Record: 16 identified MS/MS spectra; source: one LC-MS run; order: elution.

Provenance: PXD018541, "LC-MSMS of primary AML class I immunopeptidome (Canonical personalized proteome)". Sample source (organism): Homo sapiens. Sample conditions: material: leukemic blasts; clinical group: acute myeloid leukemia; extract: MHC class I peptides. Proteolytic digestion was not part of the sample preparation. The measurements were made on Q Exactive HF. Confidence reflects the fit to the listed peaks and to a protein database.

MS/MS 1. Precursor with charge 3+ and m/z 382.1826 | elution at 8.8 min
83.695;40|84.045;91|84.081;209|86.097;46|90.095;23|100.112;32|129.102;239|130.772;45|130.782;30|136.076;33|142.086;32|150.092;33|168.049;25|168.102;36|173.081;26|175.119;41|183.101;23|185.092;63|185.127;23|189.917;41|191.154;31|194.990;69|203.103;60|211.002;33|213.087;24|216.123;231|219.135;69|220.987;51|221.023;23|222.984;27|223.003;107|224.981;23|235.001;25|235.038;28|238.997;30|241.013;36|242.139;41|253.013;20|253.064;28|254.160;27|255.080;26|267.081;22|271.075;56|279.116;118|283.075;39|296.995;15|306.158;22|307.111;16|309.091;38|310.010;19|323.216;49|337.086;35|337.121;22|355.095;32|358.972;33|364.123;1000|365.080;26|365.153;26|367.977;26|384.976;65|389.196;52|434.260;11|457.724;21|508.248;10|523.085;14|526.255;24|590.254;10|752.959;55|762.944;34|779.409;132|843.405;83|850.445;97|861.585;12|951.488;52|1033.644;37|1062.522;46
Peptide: ETAPRHM[+15.9949]MR (85%) or ETAPRHMM[+15.9949]R (5%)
The peaks do not settle the modification site.
Explained peaks under the best match: {"E-H2O immonium": 84.045, "y1": 175.119, "a2": 203.103, "b2-H2O": 213.087, "y2": 306.158, "y3-CH4SO": 389.196, "y7^2+": 457.724, "y8^2+": 508.248, "y4-CH4SO": 526.255, "y4": 590.254, "y6-CH4SO": 779.409, "y6": 843.405, "y7-CH4SO": 850.445, "y8-CH4SO": 951.488}

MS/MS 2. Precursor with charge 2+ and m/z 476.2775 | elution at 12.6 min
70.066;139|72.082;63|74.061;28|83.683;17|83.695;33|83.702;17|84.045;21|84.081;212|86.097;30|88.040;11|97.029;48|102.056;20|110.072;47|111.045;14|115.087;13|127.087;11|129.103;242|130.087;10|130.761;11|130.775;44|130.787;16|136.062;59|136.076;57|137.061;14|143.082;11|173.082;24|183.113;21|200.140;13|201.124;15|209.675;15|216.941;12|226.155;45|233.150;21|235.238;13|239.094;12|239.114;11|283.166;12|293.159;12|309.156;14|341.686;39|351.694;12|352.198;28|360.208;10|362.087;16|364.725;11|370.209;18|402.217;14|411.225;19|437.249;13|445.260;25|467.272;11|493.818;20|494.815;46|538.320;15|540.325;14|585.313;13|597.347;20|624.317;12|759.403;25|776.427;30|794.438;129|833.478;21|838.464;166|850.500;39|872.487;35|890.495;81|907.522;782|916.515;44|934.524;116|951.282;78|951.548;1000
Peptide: TPRARHTL (90%)
Explained peaks: {"P immonium": 70.066, "a1": 74.061, "L/I immonium": 86.097, "H immonium": 110.072, "y2": 233.150, "b5-NH3^2+": 283.166, "b6-NH3^2+": 351.694, "y3-H2O": 352.198, "b6^2+": 360.208, "y3": 370.209, "b7-NH3^2+": 402.217, "precursor-H2O^2+": 467.272, "y5": 597.347, "y7-NH3": 833.478, "y7": 850.500, "precursor": 951.548}

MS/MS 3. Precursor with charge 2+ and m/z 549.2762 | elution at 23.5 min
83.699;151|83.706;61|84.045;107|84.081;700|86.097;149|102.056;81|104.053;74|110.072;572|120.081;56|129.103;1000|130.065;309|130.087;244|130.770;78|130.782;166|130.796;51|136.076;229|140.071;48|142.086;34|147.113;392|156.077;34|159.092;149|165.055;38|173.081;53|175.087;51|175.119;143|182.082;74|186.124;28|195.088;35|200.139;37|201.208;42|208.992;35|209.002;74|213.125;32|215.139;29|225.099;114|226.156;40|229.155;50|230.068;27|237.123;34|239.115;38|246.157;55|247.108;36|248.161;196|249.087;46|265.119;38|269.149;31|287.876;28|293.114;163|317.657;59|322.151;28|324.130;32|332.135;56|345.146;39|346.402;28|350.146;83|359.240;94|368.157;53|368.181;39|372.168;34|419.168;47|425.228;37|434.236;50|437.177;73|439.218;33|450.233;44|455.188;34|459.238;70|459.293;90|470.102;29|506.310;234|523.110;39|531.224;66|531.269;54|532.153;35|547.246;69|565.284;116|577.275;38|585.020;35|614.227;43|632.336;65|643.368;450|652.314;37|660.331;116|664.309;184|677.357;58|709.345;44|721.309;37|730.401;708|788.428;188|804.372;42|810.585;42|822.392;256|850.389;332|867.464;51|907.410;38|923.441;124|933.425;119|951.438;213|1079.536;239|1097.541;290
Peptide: ETHSHFLAR (99%)
Explained peaks: {"E-H2O immonium": 84.045, "L/I immonium": 86.097, "a1": 102.056, "H immonium": 110.072, "F immonium": 120.081, "y1": 175.119, "y2": 246.157, "b3-H2O": 350.146, "y3": 359.240, "b3": 368.157, "int. SHF": 372.168, "y7-H2O^2+": 425.228, "y7^2+": 434.236, "b4-H2O": 437.177, "b4": 455.188, "y4": 506.310, "y5": 643.368, "b6-H2O": 721.309, "y6": 730.401, "y7": 867.464, "b8": 923.441}

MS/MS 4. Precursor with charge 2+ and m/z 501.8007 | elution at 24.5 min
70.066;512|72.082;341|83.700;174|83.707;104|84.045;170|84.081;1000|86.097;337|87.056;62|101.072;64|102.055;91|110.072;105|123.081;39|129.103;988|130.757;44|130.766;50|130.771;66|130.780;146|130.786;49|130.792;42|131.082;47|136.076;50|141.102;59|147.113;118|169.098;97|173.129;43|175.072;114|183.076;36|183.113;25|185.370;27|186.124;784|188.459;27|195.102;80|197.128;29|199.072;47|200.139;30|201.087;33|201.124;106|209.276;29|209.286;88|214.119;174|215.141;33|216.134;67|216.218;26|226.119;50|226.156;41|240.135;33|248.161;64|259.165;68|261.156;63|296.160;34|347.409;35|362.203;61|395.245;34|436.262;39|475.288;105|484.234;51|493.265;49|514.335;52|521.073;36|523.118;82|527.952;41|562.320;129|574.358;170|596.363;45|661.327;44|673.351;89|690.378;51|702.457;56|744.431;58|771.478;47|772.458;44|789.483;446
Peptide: NVSKVLTNK (99%)
Explained peaks: {"V immonium": 72.082, "K-NH3 immonium": 84.081, "L/I immonium": 86.097, "a1": 87.056, "y1-H2O": 129.103, "y1": 147.113, "a2": 186.124, "b2": 214.119, "y2": 261.156, "y3": 362.203, "y7^2+": 395.245, "y8-NH3^2+": 436.262, "y4": 475.288, "y5": 574.358, "y6": 702.457, "y7-H2O": 771.478, "y7-NH3": 772.458, "y7": 789.483}

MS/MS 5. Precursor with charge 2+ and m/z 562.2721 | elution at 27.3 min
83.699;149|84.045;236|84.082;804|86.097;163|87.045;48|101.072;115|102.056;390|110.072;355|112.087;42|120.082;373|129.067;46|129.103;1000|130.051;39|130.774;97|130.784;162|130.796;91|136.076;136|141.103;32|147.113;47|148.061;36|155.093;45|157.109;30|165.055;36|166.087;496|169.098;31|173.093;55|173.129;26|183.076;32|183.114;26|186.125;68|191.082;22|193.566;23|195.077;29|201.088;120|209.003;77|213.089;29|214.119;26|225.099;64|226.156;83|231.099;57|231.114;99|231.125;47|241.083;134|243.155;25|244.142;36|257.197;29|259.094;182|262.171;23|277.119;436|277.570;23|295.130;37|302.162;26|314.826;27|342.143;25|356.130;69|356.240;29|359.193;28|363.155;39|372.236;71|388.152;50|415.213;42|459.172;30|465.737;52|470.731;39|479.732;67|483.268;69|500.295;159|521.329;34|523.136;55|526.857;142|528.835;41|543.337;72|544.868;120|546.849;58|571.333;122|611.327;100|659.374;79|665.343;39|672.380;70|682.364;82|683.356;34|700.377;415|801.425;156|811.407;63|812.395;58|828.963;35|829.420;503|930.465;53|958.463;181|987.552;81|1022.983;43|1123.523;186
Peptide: RSKQAEEEF (99%)
Explained peaks: {"E-H2O immonium": 84.045, "K-NH3 immonium": 84.082, "Q immonium": 101.072, "E immonium": 102.056, "R-NH3 immonium": 112.087, "F immonium": 120.082, "y1": 166.087, "b2": 244.142, "y2-H2O": 277.119, "y2": 295.130, "b3": 372.236, "b7^2+": 415.213, "int. AEEE": 459.172, "b8-H2O^2+": 470.731, "b8^2+": 479.732, "b4-NH3": 483.268, "b4": 500.295, "a5": 543.337, "b5": 571.333, "a6": 672.380, "b6-H2O": 682.364, "b6-NH3": 683.356, "b6": 700.377, "a7": 801.425, "b7-H2O": 811.407, "b7-NH3": 812.395, "b7": 829.420, "a8": 930.465, "b8": 958.463}

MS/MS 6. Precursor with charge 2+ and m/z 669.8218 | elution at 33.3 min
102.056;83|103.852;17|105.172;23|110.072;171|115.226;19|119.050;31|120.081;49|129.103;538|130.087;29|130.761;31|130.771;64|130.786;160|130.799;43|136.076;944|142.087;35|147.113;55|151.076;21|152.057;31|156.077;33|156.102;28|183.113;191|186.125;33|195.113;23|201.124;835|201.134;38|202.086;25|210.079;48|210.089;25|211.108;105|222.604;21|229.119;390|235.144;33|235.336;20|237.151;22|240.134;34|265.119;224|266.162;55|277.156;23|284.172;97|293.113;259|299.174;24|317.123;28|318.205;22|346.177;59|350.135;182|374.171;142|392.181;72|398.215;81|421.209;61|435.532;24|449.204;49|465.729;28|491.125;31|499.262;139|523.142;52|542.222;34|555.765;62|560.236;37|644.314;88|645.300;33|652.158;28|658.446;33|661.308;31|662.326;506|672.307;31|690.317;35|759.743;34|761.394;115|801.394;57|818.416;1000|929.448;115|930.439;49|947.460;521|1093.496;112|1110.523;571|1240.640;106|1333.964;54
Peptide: EVYEGVYTNHK (99%)
Explained peaks: {"a1": 102.056, "H immonium": 110.072, "y1-H2O": 129.103, "y1-NH3": 130.087, "Y immonium": 136.076, "y1": 147.113, "a2": 201.124, "b2-H2O": 211.108, "b2": 229.119, "int. YT": 265.119, "y2-H2O": 266.162, "y2": 284.172, "int. YE": 293.113, "int. YEG": 350.135, "b3-H2O": 374.171, "b3": 392.181, "y3": 398.215, "int. GVYT": 421.209, "int. VYEG": 449.204, "y4": 499.262, "y9^2+": 555.765, "b5-H2O": 560.236, "y5-H2O": 644.314, "y5-NH3": 645.300, "precursor-NH3^2+": 661.308, "y5": 662.326, "y6": 761.394, "y7-NH3": 801.394, "y7": 818.416, "y8-H2O": 929.448, "y8-NH3": 930.439, "y8": 947.460, "y9-NH3": 1093.496, "y9": 1110.523}

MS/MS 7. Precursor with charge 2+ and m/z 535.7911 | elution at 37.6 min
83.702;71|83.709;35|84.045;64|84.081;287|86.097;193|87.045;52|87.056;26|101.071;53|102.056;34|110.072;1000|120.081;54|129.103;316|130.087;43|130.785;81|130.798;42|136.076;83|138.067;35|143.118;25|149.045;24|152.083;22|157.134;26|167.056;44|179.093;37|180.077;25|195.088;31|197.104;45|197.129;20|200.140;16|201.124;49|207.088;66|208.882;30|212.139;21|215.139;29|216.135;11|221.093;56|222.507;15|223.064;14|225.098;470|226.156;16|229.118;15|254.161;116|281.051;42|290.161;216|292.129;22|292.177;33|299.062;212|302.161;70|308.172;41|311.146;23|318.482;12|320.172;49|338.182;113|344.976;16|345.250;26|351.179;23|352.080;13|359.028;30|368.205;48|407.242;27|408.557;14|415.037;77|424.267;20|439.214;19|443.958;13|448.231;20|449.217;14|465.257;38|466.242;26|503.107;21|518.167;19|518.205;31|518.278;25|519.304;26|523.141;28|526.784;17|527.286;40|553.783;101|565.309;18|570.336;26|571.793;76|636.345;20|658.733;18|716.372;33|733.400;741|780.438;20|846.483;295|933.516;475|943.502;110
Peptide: HSLPAVRQY (99%)
Explained peaks: {"Q-NH3 immonium": 84.045, "L/I immonium": 86.097, "Q immonium": 101.071, "H immonium": 110.072, "Y immonium": 136.076, "a2": 197.104, "int. SL": 201.124, "b2-H2O": 207.088, "b2": 225.098, "y2-H2O": 292.129, "b3-H2O": 320.172, "b3": 338.182, "int. PAVR": 424.267, "y3-H2O": 448.231, "y3-NH3": 449.217, "y3": 466.242, "precursor-H2O^2+": 526.784, "y4": 565.309, "y5": 636.345, "y6-NH3": 716.372, "y6": 733.400, "y7": 846.483, "y8": 933.516}

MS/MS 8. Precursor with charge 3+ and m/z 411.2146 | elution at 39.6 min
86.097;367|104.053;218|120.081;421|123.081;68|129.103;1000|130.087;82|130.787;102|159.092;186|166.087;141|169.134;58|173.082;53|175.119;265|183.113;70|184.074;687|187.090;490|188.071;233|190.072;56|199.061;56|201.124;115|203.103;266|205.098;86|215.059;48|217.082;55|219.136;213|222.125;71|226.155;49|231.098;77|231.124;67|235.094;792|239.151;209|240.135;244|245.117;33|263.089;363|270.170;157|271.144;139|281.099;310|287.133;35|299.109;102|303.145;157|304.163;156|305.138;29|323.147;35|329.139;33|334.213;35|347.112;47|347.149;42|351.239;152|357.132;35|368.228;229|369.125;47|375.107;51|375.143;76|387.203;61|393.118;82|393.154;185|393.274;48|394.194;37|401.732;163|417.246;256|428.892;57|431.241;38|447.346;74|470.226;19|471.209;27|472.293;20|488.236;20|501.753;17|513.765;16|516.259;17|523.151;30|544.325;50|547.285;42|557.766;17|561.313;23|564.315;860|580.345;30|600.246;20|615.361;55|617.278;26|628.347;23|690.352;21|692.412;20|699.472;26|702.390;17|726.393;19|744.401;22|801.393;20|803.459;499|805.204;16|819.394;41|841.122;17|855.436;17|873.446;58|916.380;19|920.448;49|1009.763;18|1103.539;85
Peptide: KTEEEALKHF (90%)
Explained peaks: {"L/I immonium": 86.097, "F immonium": 120.081, "y1": 166.087, "y2": 303.145, "y3": 431.241, "b4-H2O": 470.226, "b4-NH3": 471.209, "b4": 488.236, "y8^2+": 501.753, "y4": 544.325, "b5-NH3": 600.246, "y5": 615.361, "b5": 617.278, "y6-H2O": 726.393, "y6": 744.401, "b7": 801.393, "y7-H2O": 855.436, "y7": 873.446, "y9": 1103.539}

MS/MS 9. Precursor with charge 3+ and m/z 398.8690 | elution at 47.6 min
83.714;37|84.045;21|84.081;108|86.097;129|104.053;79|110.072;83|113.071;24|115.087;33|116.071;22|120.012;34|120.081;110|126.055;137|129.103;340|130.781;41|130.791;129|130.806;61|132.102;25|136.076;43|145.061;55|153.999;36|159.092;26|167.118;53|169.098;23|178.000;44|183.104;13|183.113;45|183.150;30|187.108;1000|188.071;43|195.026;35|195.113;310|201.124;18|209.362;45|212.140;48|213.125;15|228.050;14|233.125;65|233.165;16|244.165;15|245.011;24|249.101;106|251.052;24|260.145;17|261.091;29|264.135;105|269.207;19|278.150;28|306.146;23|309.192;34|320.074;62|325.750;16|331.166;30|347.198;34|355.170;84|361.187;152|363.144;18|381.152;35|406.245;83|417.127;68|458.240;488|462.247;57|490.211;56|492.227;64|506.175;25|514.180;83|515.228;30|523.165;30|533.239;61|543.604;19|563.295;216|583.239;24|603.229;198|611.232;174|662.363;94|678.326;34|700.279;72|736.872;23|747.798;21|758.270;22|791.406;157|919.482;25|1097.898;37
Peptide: SGMKEVTRTW (90%)
Explained peaks: {"E-H2O immonium": 84.045, "K-NH3 immonium": 84.081, "M immonium": 104.053, "b2": 145.061, "W immonium": 159.092, "y2": 306.146, "y3": 462.247, "b5-H2O": 515.228, "b5": 533.239, "y4": 563.295, "y5": 662.363, "y6": 791.406}

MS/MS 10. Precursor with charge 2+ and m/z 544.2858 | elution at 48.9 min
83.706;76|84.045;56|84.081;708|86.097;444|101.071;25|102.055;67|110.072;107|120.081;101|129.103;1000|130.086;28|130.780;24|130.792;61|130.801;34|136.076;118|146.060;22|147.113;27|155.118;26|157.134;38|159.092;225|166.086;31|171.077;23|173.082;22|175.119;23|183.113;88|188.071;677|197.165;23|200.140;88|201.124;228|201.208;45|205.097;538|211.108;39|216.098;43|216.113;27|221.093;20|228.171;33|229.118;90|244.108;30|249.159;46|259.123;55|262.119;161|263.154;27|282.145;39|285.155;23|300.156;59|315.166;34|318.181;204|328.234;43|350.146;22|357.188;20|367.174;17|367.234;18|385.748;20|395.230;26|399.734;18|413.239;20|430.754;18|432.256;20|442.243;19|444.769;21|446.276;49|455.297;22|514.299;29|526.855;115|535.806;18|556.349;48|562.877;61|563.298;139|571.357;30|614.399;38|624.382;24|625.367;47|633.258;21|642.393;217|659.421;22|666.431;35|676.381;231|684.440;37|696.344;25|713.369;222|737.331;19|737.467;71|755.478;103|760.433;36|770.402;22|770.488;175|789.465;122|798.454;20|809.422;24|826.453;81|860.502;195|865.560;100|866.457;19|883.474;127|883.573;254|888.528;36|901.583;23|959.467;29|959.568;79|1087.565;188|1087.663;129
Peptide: KARQGGDLGW (99%)
Explained peaks: {"Q-NH3 immonium": 84.045, "K-NH3 immonium": 84.081, "L/I immonium": 86.097, "Q immonium": 101.071, "W immonium": 159.092, "b2-NH3": 183.113, "b2": 200.140, "y1": 205.097, "y2-H2O": 244.108, "y2": 262.119, "b7^2+": 357.188, "b9^2+": 442.243, "b7-NH3": 696.344, "b7": 713.369, "a8": 798.454, "b8-NH3": 809.422, "b8": 826.453, "b9": 883.474, "y9": 959.467, "precursor": 1087.565}
Likely also present: EVALIMREK (2+), giving y1 147.113, b2 229.118, b3 300.156, b4 413.239, y3 432.256, y4 563.298, y5 676.381, y6 789.465, y7 860.502, y8 959.568

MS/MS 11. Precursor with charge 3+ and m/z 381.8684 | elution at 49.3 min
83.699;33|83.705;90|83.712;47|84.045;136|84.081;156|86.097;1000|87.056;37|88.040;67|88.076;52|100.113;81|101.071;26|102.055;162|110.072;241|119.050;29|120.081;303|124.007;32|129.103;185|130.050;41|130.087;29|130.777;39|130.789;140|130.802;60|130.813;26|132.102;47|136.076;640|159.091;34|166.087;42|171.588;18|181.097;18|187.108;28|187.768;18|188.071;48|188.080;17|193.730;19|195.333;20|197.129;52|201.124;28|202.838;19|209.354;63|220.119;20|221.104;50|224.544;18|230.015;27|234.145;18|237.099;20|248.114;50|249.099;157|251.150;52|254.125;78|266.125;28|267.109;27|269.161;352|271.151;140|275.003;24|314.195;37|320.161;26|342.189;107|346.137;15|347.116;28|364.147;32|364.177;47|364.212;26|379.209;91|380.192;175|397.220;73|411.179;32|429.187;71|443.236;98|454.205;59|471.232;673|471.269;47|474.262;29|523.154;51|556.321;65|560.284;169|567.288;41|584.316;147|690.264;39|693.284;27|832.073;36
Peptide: NRAELYQHL (99%)
Explained peaks: {"E-H2O immonium": 84.045, "L/I immonium": 86.097, "a1": 87.056, "Q immonium": 101.071, "E immonium": 102.055, "H immonium": 110.072, "y1": 132.102, "Y immonium": 136.076, "y2-H2O": 251.150, "b2-NH3": 254.125, "int. QH": 266.125, "y2": 269.161, "b2": 271.151, "a3": 314.195, "b3": 342.189, "y3-H2O": 379.209, "y3-NH3": 380.192, "y3": 397.220, "int. YQH": 429.187, "a4": 443.236, "b4-NH3": 454.205, "b4": 471.232, "a5": 556.321, "y4": 560.284, "b5-NH3": 567.288, "b5": 584.316}

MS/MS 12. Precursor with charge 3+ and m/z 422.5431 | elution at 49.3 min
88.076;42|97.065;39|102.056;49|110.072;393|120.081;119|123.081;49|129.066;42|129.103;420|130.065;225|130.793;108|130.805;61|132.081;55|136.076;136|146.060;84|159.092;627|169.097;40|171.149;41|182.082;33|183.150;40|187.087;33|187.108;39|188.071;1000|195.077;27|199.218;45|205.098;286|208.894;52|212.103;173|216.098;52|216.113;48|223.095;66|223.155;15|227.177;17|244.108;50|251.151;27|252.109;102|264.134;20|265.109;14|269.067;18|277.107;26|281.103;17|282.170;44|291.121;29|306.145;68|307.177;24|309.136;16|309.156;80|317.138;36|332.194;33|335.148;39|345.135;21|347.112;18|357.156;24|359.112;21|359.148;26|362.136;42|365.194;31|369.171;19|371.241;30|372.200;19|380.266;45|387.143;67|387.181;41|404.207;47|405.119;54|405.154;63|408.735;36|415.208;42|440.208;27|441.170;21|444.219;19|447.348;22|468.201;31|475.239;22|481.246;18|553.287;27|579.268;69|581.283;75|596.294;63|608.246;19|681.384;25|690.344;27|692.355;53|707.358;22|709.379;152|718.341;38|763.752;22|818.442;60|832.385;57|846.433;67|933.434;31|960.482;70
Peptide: KGWSHIHNTW (99%)
Explained peaks: {"H immonium": 110.072, "W immonium": 159.092, "b2-NH3": 169.097, "y1-H2O": 187.087, "y1": 205.098, "y2": 306.145, "int. IHN": 365.194, "b3": 372.200, "b7-NH3^2+": 415.208, "int. GWSH": 468.201, "int. SHIH": 475.239, "b5-NH3": 579.268, "b5": 596.294, "a6": 681.384, "b6-NH3": 692.355, "b6": 709.379, "a7": 818.442, "b7": 846.433, "b8": 960.482}

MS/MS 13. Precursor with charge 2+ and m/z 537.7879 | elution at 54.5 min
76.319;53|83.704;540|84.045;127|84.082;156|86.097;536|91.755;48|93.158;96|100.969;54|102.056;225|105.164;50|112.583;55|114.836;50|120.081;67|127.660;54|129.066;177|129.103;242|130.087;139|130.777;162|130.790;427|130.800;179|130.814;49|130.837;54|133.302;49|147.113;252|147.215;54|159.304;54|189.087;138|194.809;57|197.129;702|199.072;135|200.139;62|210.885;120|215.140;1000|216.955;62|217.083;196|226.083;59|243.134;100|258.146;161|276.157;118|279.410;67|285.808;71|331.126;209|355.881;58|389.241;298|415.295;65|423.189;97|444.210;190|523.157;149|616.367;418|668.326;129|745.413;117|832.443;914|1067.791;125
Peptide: EISENILEK (99%)
Explained peaks: {"E-H2O immonium": 84.045, "K-NH3 immonium": 84.082, "L/I immonium": 86.097, "a1": 102.056, "y1-H2O": 129.103, "y1-NH3": 130.087, "y1": 147.113, "int. SE-CO": 189.087, "int. SE-H2O": 199.072, "a2": 215.140, "int. SE": 217.083, "b2": 243.134, "y2-H2O": 258.146, "y2": 276.157, "int. SEN": 331.126, "y3": 389.241, "int. ISEN": 444.210, "y5": 616.367, "b6-H2O": 668.326, "y6": 745.413, "y7": 832.443}

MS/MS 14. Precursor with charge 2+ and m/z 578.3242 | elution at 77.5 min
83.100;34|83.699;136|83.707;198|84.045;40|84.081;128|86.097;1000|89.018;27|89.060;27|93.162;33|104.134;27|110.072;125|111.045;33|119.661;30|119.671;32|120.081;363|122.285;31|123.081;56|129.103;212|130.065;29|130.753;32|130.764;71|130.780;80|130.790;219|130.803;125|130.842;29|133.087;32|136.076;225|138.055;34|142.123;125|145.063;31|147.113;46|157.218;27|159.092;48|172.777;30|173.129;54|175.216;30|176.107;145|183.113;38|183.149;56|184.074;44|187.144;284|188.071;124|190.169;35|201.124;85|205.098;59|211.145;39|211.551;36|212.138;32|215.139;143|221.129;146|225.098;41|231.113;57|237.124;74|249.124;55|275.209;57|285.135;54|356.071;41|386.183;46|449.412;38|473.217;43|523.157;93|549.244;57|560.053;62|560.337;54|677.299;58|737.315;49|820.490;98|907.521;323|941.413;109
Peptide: FTSFLDGLKK (99%)
Explained peaks: {"K-NH3 immonium": 84.081, "L/I immonium": 86.097, "F immonium": 120.081, "y1-H2O": 129.103, "y1": 147.113, "a2": 221.129, "b2-H2O": 231.113, "b2": 249.124, "y2": 275.209, "y5": 560.337, "y7": 820.490, "y8": 907.521}

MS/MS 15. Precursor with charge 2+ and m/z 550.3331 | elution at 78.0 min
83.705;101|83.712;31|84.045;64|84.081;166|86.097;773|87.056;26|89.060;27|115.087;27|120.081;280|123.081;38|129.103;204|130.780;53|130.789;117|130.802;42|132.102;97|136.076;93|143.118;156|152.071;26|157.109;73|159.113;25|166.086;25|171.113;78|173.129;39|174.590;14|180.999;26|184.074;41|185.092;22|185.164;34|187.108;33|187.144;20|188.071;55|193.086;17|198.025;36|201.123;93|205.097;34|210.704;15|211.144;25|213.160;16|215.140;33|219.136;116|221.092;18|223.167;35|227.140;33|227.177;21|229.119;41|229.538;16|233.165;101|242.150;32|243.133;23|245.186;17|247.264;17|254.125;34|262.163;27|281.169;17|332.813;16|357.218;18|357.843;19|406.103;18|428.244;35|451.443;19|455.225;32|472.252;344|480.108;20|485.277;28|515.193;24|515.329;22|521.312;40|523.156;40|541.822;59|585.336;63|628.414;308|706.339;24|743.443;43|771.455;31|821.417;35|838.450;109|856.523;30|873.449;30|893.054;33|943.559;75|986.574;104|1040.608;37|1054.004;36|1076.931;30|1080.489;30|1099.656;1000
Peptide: RSIDLNRLI (99%)
Explained peaks: {"L/I immonium": 86.097, "N immonium": 87.056, "y1": 132.102, "y2-H2O": 227.177, "y2": 245.186, "b7^2+": 428.244, "b4-NH3": 455.225, "b4": 472.252, "y4": 515.329, "precursor-NH3^2+": 541.822, "b5": 585.336, "y5": 628.414, "y6": 743.443, "b7-NH3": 838.450, "y7": 856.523, "y8": 943.559, "precursor": 1099.656}

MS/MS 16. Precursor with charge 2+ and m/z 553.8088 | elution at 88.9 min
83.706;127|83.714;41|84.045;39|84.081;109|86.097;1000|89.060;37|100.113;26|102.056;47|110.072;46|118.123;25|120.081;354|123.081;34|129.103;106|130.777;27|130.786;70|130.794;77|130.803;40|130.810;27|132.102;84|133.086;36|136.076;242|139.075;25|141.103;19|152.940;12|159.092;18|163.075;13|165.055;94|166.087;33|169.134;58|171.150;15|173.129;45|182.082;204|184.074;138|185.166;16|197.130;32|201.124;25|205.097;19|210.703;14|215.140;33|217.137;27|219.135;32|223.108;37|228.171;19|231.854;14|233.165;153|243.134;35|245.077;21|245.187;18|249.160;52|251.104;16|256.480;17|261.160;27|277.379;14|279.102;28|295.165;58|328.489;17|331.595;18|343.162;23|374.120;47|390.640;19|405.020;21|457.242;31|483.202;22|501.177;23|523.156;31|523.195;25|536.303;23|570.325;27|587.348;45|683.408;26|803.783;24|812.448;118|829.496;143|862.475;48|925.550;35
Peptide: KVNDILELY (95%) or TNALGLLELY (5%)
More than one sequence is compatible with the scan.
Explained peaks under the best match: {"E-H2O immonium": 84.045, "K-NH3 immonium": 84.081, "L/I immonium": 86.097, "E immonium": 102.056, "Y immonium": 136.076, "y1": 182.082, "b2": 228.171, "y2": 295.165, "int. NDI": 343.162, "b4": 457.242, "b5": 570.325, "b6": 683.408, "b7": 812.448}